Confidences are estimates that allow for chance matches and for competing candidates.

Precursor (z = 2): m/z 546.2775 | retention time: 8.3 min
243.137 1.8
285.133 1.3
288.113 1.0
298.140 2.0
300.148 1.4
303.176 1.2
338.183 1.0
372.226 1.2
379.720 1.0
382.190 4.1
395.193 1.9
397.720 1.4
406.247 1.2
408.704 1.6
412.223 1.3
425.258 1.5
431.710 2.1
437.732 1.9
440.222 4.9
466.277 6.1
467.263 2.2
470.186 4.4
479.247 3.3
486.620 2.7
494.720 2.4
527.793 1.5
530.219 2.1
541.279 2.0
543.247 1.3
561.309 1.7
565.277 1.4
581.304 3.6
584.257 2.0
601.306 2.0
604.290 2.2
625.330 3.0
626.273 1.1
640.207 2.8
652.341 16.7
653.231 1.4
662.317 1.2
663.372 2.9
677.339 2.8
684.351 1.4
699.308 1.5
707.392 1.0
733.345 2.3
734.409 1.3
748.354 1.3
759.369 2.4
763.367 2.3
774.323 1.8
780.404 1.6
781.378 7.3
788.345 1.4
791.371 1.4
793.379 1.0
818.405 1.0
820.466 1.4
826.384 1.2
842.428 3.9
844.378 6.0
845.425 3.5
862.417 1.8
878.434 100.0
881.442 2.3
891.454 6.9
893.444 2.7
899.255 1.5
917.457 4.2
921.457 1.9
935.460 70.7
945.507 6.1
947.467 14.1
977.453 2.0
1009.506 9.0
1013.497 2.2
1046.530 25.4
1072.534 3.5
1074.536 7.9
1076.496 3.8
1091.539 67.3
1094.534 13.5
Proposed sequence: no reliable match
Observed mass: 1090.540 Da

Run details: Taxon: Homo sapiens. Digestion protease: trypsin. Instrument for these spectra: maXis.